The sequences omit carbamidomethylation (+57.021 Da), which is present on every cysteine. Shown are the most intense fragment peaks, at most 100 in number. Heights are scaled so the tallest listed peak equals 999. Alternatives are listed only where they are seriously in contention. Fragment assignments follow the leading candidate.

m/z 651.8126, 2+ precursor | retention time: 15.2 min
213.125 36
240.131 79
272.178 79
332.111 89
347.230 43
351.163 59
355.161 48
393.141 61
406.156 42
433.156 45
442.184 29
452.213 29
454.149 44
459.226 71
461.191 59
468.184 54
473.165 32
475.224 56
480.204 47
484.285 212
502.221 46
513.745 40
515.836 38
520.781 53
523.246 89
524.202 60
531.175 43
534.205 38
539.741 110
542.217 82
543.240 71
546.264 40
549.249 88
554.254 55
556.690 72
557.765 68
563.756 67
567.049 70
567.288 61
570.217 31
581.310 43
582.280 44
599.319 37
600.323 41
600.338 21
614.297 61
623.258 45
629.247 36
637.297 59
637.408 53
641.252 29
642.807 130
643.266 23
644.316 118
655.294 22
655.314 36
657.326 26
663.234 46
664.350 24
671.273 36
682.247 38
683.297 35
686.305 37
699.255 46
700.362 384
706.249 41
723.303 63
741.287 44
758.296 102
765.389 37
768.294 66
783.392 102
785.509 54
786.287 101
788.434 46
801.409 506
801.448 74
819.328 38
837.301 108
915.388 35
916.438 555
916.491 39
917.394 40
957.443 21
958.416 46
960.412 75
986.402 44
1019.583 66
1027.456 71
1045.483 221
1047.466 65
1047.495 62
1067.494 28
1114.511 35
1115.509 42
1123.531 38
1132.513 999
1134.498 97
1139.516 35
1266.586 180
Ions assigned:
m/z 1132.513: y10
m/z 916.438: y8
m/z 801.409: y7
m/z 700.362: y6
m/z 1045.483: y9
m/z 484.285: y4
m/z 642.807: precursor-H2O++
m/z 783.392: y7-H2O
m/z 332.111: SED internal
m/z 523.246: y9++
m/z 240.131: b3-H2O
m/z 1027.456: y9-H2O
m/z 557.765: y10-H2O++
m/z 614.297: y11-H2O++
m/z 502.221: b5
m/z 433.156: SEDT internal
m/z 582.280: y5-NH3
m/z 347.230: y3
m/z 581.310: y5-H2O
m/z 1115.509: y10-H2O M+1
m/z 819.328: b8
m/z 599.319: y5
m/z 686.305: b7-H2O
m/z 1114.511: y10-H2O
What it could be:
1) GLSEDTTDHSLK 99%
PTMs: none
Monoisotopic mass: 1301.6099 Da
Precursor error: +0.6 ppm
Intensity explained: 49%
Cleavages seen: 8 of 11
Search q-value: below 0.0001
Precursor neutral mass: 1301.611 Da
Residues the ladder does not order: G1-L2, S10-K12

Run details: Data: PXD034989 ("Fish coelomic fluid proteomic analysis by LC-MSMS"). Protease used: trypsin. Acquisition was done on timsTOF Pro.